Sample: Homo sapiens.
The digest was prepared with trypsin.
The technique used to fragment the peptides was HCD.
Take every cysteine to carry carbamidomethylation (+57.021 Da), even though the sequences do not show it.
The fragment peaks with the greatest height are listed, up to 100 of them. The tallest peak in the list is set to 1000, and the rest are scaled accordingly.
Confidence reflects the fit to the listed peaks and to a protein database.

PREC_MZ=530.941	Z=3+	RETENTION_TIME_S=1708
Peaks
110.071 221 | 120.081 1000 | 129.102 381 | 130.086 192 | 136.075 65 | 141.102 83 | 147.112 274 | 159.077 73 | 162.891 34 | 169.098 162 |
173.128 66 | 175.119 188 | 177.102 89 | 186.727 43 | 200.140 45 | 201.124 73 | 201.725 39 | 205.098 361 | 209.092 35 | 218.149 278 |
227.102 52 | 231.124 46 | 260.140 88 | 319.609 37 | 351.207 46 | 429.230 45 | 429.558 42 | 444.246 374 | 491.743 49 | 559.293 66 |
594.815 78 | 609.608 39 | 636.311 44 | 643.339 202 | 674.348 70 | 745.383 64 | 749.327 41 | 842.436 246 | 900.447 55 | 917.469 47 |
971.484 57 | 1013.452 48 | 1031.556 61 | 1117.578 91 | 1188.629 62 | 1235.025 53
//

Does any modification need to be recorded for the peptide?
No reportable modification.

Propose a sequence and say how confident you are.
FGTPASLTTRDPEAK
Reliability: 0.99
Other contenders: none found

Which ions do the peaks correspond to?
147.112 (y1 +K), 218.149 (y2 +A), 444.246 (y4 +PE), 917.469 (y8), 1117.578 (y10 +SL), 559.293 (y10^2+), 1188.629 (y11 +A), 594.815 (y11^2+), 643.339 (y12^2+ +P), 429.230 (y12^3+), 205.098 (b2 +FG), 674.348 (b7), 129.102 (y1-H2O), 130.086 (y1-NH3), 200.140 (y2-H2O), 201.124 (y2-NH3), 900.447 (y8-NH3), 177.102 (a2), 141.102 (int. PA-CO), 159.077 (int. GT), 169.098 (int. PA), 209.092 (int. PE-H2O), 227.102 (int. PE), 120.081 (imm. F)